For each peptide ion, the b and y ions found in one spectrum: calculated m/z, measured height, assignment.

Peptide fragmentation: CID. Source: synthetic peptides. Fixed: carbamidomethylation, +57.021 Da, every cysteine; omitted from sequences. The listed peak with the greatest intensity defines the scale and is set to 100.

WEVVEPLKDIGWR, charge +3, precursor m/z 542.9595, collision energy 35
```
- 175.1190, 1 y_1
- 181.1028, 1 y_2 2+
- 209.6135, 1 y_3 2+
- 266.1555, 1 y_4 2+
- 316.1292, 12 b_2
- 323.6690, 1 y_5 2+
- 361.1983, 1 y_2
- 387.7165, 1 y_6 2+
- 415.1976, 4 b_3
- 418.2197, 8 y_3
- 444.2585, 1 y_7 2+
- 491.2738, 1 b_8 2+
- 492.7849, 17 y_8 2+
- 514.2660, 2 b_4
- 531.3038, 62 y_4
- 548.7873, 3 b_9 2+
- 557.3062, 4 y_9 2+
- 605.3293, 1 b_10 2+
- 606.8404, 19 y_10 2+
- 643.3086, 1 b_5
- 646.3307, 6 y_5
- 656.3746, 100 y_11 2+
- 720.8959, 29 y_12 2+
- 726.8797, 1 b_12 2+
- 740.3614, 6 b_6
- 774.4257, 1 y_6
- 853.4454, 1 b_7
- 887.5098, 1 y_7
- 981.5404, 1 b_8
- 984.5625, 1 y_8
- 1096.5674, 1 b_9
- 1113.6051, 1 y_9
- 1212.6736, 1 y_10
- 1266.6729, 1 b_11
```

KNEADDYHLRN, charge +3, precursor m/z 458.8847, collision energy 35
```
- 122.0762, 1 b_2 2+
- 133.0608, 1 y_1
- 145.0846, 1 y_2 2+
- 186.5975, 1 b_3 2+
- 201.6266, 1 y_3 2+
- 222.1161, 1 b_4 2+
- 243.1452, 2 b_2
- 279.6295, 1 b_5 2+
- 289.1619, 15 y_2
- 337.1430, 1 b_6 2+
- 372.1878, 4 b_3
- 402.2459, 71 y_3
- 443.2249, 7 b_4
- 466.7147, 7 y_7 2+
- 487.2041, 20 b_8 2+
- 539.3049, 27 y_4
- 543.7462, 2 b_9 2+
- 558.2518, 41 b_5
- 621.7968, 8 b_10 2+
- 623.7760, 100 y_10 2+
- 673.2787, 90 b_6
- 702.3682, 6 y_5
- 817.3951, 5 y_6
- 836.3421, 9 b_7
- 932.4221, 6 y_7
- 973.4010, 1 b_8
- 1003.4592, 8 y_8
- 1132.5018, 1 y_9
- 1242.5862, 1 b_10
```

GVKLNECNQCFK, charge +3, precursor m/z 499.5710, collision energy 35
```
- 147.1128, 3 y_1
- 147.5943, 3 y_2 2+
- 157.0972, 5 b_2
- 199.6417, 1 b_4 2+
- 227.6096, 1 y_3 2+
- 256.6632, 1 b_5 2+
- 285.1921, 2 b_3
- 291.6389, 2 y_4 2+
- 294.1812, 8 y_2
- 321.1845, 9 b_6 2+
- 348.6603, 5 y_5 2+
- 398.2762, 4 b_4
- 454.2119, 19 y_3
- 458.2213, 11 b_8 2+
- 493.1969, 1 y_7 2+
- 512.3191, 7 b_5
- 582.2704, 15 y_4
- 602.2659, 4 b_10 2+
- 606.7604, 9 y_9 2+
- 641.3617, 10 b_6
- 670.8079, 100 y_10 2+
- 675.8001, 13 b_11 2+
- 696.3134, 33 y_5
- 720.3421, 1 y_11 2+
- 801.3923, 3 b_7
- 856.3440, 5 y_6
- 915.4353, 1 b_8
- 985.3866, 1 y_7
- 1043.4939, 1 b_9
- 1099.4296, 1 y_8
- 1203.5245, 1 b_10
- 1212.5135, 1 y_9
```

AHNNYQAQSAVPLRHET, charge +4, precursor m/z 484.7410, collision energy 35
```
- 162.0768, 1 b_3 2+
- 181.4276, 1 y_4 3+
- 193.5871, 1 y_3 2+
- 209.1033, 2 b_2
- 219.0982, 1 b_4 2+
- 219.1223, 1 y_5 3+
- 249.1081, 1 y_2
- 271.6377, 1 y_4 2+
- 284.4960, 1 y_7 3+
- 300.6299, 15 b_5 2+
- 323.1462, 1 b_3
- 328.1797, 1 y_5 2+
- 337.1857, 2 y_9 3+
- 364.6592, 43 b_6 2+
- 376.7061, 13 y_6 2+
- 379.8719, 22 y_10 3+
- 386.1670, 11 y_3
- 400.1777, 57 b_7 2+
- 403.5509, 30 y_11 3+
- 426.2403, 12 y_7 2+
- 437.1891, 13 b_4
- 446.2371, 14 y_12 3+
- 461.7589, 29 y_8 2+
- 464.2070, 21 b_8 2+
- 500.5916, 10 y_13 3+
- 505.2749, 68 y_9 2+
- 507.7230, 13 b_9 2+
- 517.5989, 2 b_14 3+
- 538.6059, 1 y_14 3+
- 542.2681, 1 y_4
- 543.2416, 1 b_10 2+
- 563.2852, 2 b_15 3+
- 569.3042, 82 y_10 2+
- 576.6202, 4 y_15 3+
- 600.2525, 17 b_5
- 604.8228, 100 y_11 2+
- 622.3065, 1 y_16 3+
- 641.3022, 1 b_12 2+
- 655.3522, 2 y_5
- 668.8521, 42 y_12 2+
- 728.3110, 15 b_6
- 750.3837, 1 y_13 2+
- 752.4050, 6 y_6
- 799.3482, 7 b_7
- 807.4052, 1 y_14 2+
- 844.4242, 1 b_15 2+
- 851.4734, 1 y_7
- 864.4266, 1 y_15 2+
- 908.9455, 1 b_16 2+
- 922.5105, 1 y_8
- 927.4067, 1 b_8
- 1009.5425, 1 y_9
```

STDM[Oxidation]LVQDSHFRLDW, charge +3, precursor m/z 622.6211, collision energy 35
```
- 189.0870, 2 b_2
- 205.0972, 2 y_1
- 295.1583, 1 y_4 2+
- 304.1139, 1 b_3
- 320.1241, 1 y_2
- 433.2082, 2 y_3
- 437.2219, 3 y_6 2+
- 451.1493, 2 b_4
- 480.7379, 17 y_7 2+
- 538.2514, 9 y_8 2+
- 564.2334, 3 b_5
- 565.7428, 1 b_10 2+
- 589.3093, 5 y_4
- 602.2807, 16 y_9 2+
- 639.2770, 1 b_11 2+
- 651.8149, 31 y_10 2+
- 663.3018, 2 b_6
- 708.3569, 13 y_11 2+
- 717.3275, 1 b_12 2+
- 736.3777, 6 y_5
- 773.8696, 1 b_13 2+
- 781.8746, 24 y_12 2+
- 791.3604, 1 b_7
- 831.3831, 9 b_14 2+
- 839.3881, 100 y_13 2+
- 873.4366, 2 y_6
- 889.9120, 2 y_14 2+
- 906.3873, 1 b_8
- 960.4686, 1 y_7
- 993.4194, 1 b_9
- 1075.4956, 2 y_8
- 1130.4783, 1 b_10
- 1203.5542, 1 y_9
- 1302.6226, 1 y_10
```

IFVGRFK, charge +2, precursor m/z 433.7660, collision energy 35
```
- 147.1128, 1 y_1
- 254.1555, 1 y_4 2+
- 261.1598, 33 b_2
- 287.1790, 1 b_5 2+
- 294.1812, 2 y_2
- 303.6897, 11 y_5 2+
- 360.2282, 3 b_3
- 377.2239, 31 y_6 2+
- 417.2496, 1 b_4
- 450.2823, 1 y_3
- 507.3038, 28 y_4
- 573.3508, 2 b_5
- 606.3722, 100 y_5
- 720.4191, 2 b_6
- 753.4406, 13 y_6
```

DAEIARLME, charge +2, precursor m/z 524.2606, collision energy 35
```
- 148.0604, 4 y_1
- 187.0713, 13 b_2
- 274.6467, 1 y_4 2+
- 279.1009, 21 y_2
- 310.1653, 1 y_5 2+
- 316.1139, 41 b_3
- 328.6718, 1 b_6 2+
- 385.2138, 11 b_7 2+
- 392.1850, 11 y_3
- 429.1980, 38 b_4
- 431.2286, 17 y_7 2+
- 450.7340, 50 b_8 2+
- 500.2351, 20 b_5
- 548.2861, 26 y_4
- 619.3232, 92 y_5
- 656.3362, 23 b_6
- 732.4073, 50 y_6
- 769.4203, 52 b_7
- 861.4499, 16 y_7
- 900.4608, 100 b_8
- 932.4870, 1 y_8
```

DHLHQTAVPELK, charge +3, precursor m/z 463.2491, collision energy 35
```
- 147.1128, 3 y_1
- 183.5922, 1 b_3 2+
- 195.1234, 1 y_3 2+
- 243.6497, 5 y_4 2+
- 252.1217, 1 b_4 2+
- 253.0931, 5 b_2
- 260.1969, 28 y_2
- 293.1840, 2 y_5 2+
- 316.1510, 14 b_5 2+
- 328.7025, 1 y_6 2+
- 366.6748, 12 b_6 2+
- 379.2263, 4 y_7 2+
- 389.2395, 1 y_3
- 402.1934, 16 b_7 2+
- 443.2556, 13 y_8 2+
- 451.7276, 100 b_8 2+
- 486.2922, 26 y_4
- 500.2540, 3 b_9 2+
- 503.2361, 10 b_4
- 511.7851, 2 y_9 2+
- 564.7753, 23 b_10 2+
- 568.3271, 15 y_10 2+
- 585.3607, 8 y_5
- 621.3173, 7 b_11 2+
- 631.2947, 7 b_5
- 636.8566, 1 y_11 2+
- 656.3978, 11 y_6
- 732.3423, 1 b_6
- 757.4454, 7 y_7
- 803.3795, 3 b_7
- 885.5040, 4 y_8
- 902.4479, 11 b_8
- 1022.5629, 1 y_9
- 1128.5432, 1 b_10
```

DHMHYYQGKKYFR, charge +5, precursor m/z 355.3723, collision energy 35
```
- 127.0502, 1 b_2 2+
- 161.5973, 2 y_2 2+
- 174.4024, 1 b_4 3+
- 175.1190, 33 y_1
- 205.1201, 4 y_4 3+
- 243.1290, 31 y_3 2+
- 253.0931, 87 b_2
- 261.0999, 52 b_4 2+
- 266.8255, 22 y_6 3+
- 283.1112, 6 b_6 3+
- 307.1765, 23 y_4 2+
- 309.5117, 16 y_7 3+
- 322.1874, 78 y_2
- 325.7974, 21 b_7 3+
- 342.6316, 95 b_5 2+
- 344.8046, 91 b_8 3+
- 363.8662, 77 y_8 3+
- 371.2239, 19 y_5 2+
- 384.1336, 31 b_3
- 399.7347, 100 y_6 2+
- 463.7640, 70 y_7 2+
- 463.9069, 70 y_10 3+
- 485.2507, 50 y_3
- 488.1925, 10 b_7 2+
- 507.5871, 4 y_11 3+
- 516.7032, 2 b_8 2+
- 521.1925, 21 b_4
- 545.2957, 91 y_8 2+
- 553.2734, 3 y_12 3+
- 613.3456, 22 y_4
- 626.8273, 6 y_9 2+
- 644.7982, 1 b_10 2+
- 684.2559, 5 b_5
- 695.3568, 1 y_10 2+
- 726.3299, 1 b_11 2+
- 741.4406, 2 y_5
- 798.4621, 1 y_6
- 829.4064, 1 y_12 2+
- 847.3192, 1 b_6
```

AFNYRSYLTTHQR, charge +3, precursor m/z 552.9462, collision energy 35
```
- 175.1190, 2 y_1
- 219.1128, 4 b_2
- 220.6219, 4 y_3 2+
- 271.1457, 4 y_4 2+
- 303.1775, 9 y_2
- 321.6695, 8 y_5 2+
- 326.6637, 1 b_5 2+
- 333.1557, 1 b_3
- 370.1797, 1 b_6 2+
- 378.2116, 6 y_6 2+
- 440.2365, 19 y_3
- 451.7114, 1 b_7 2+
- 459.7432, 2 y_7 2+
- 496.2191, 1 b_4
- 503.2592, 1 y_8 2+
- 508.2534, 3 b_8 2+
- 541.2841, 71 y_4
- 558.7773, 1 b_9 2+
- 581.3098, 3 y_9 2+
- 609.3011, 1 b_10 2+
- 642.3318, 33 y_5
- 652.3202, 2 b_5
- 662.8415, 15 y_10 2+
- 677.8306, 5 b_11 2+
- 719.8629, 100 y_11 2+
- 739.3522, 2 b_6
- 741.8599, 5 b_12 2+
- 755.4158, 9 y_6
- 793.3972, 9 y_12 2+
- 902.4155, 11 b_7
- 918.4792, 1 y_7
- 1005.5112, 1 y_8
- 1015.4996, 8 b_8
- 1116.5472, 2 b_9
- 1217.5950, 2 b_10
```